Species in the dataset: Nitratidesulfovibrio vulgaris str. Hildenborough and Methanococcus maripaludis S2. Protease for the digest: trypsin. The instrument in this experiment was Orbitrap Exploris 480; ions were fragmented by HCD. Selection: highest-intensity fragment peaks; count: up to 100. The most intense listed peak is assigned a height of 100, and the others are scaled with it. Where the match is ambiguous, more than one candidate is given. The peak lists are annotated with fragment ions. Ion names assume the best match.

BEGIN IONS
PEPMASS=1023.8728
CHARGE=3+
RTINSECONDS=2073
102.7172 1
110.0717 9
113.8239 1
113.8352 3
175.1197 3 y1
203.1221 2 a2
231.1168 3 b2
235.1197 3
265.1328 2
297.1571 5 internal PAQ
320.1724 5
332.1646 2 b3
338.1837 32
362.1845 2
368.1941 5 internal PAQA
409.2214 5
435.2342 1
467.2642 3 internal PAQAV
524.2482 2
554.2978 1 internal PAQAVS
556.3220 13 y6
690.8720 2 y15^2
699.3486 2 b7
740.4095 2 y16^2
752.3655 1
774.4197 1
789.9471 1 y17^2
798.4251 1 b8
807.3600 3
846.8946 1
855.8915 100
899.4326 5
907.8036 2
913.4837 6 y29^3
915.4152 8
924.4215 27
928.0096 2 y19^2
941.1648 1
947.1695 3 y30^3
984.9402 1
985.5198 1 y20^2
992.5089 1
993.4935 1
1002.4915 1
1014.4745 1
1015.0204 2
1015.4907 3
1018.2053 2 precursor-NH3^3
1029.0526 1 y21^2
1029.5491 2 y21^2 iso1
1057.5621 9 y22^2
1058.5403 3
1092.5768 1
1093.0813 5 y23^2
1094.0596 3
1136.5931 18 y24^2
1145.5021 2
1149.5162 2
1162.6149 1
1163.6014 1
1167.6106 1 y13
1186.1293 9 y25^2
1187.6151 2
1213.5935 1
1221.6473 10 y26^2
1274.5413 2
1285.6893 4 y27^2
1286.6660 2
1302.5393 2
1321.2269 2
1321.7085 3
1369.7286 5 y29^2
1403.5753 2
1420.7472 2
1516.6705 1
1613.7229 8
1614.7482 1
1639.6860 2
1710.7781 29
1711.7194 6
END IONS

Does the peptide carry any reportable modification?
No, nothing to report.

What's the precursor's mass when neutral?
Evaluating 3 × (m/z − 1.00728) gives 3068.597 Da.

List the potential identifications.
1. VMTPAQAVSAGSDYLVVGRPVTGAADPAAAAR, almost certain
Probably mixed in: TVHPPLEEMDFVEDYAR/2 at m/z 1024.48, with 338.1837 -> b3; 409.2214 -> y3; 435.2342 -> b4; 524.2482 -> y4; 752.3655 -> y6; 774.4197 -> b7; 899.4326 -> y7; 1145.5021 -> y9; 1274.5413 -> y10; 1516.6705 -> y12; 1613.7229 -> y13; 1710.7781 -> y14